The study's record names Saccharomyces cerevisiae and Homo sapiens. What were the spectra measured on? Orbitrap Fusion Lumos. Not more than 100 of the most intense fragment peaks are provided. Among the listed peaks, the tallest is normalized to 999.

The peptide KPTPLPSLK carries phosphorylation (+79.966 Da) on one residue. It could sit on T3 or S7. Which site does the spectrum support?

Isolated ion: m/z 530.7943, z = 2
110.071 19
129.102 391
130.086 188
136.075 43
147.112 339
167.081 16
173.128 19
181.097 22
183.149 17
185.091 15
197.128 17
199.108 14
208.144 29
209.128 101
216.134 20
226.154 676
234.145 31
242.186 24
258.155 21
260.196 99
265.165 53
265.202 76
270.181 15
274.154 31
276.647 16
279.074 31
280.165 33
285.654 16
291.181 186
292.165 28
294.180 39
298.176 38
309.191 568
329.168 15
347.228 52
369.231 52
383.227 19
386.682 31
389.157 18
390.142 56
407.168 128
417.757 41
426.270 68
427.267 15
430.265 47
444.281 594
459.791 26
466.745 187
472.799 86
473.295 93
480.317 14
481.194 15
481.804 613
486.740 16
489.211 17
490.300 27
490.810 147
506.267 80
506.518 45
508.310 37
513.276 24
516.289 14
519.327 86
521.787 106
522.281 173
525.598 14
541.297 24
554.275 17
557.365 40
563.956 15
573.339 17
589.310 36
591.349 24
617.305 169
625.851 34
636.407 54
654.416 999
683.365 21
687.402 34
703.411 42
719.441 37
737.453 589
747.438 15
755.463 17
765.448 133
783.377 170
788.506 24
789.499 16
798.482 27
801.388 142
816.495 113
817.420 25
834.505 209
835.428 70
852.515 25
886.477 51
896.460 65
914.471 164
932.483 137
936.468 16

The answer is T3, corresponding to KPT[Phospho]PLPSLK. ion(s): y4 at 444.281, b5 at 617.305 and y6 at 654.416 | fits: T3 | does not fit: S7.

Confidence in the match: very strong
Peak identities: y1-H2O = 129.102, y1-NH3 = 130.086, y1 = 147.112, internal PS-H2O = 167.081, internal PS = 185.091, b2-H2O = 208.144, b2-NH3 = 209.128, b2 = 226.154, y2-H2O = 242.186, y2 = 260.196, y5-H2O 2+ = 270.181, internal PT[Phospho] = 279.074, internal LPS-H2O = 280.165, internal LPS = 298.176, b3-H3PO4 = 309.191, y3 = 347.228, y7-H3PO4 2+ = 369.231, b3-H2O = 389.157, b3-NH3 = 390.142, b3 = 407.168, y8-H3PO4 2+ = 417.757, y4-H2O = 426.270, y4-H2O isotope = 427.267, y4 = 444.281, y8 2+ = 466.745, precursor-H3PO4 2+ = 481.804, internal PT[Phospho]PL = 489.211, internal PLPSL = 508.310, b5-H3PO4 = 519.327, precursor-H2O 2+ = 521.787, precursor-NH3 2+ = 522.281, y5 = 557.365, a5 = 589.310, b5 = 617.305, y6-H2O = 636.407, y6 = 654.416, b7-H3PO4 = 703.411, y7-H3PO4 = 737.453, b7-H2O = 783.377, b7 = 801.388, b8-H3PO4 = 816.495, y7-H2O = 817.420, y8-H3PO4 = 834.505, y7 = 835.428, a8 = 886.477, b8-H2O = 896.460, b8 = 914.471, y8 = 932.483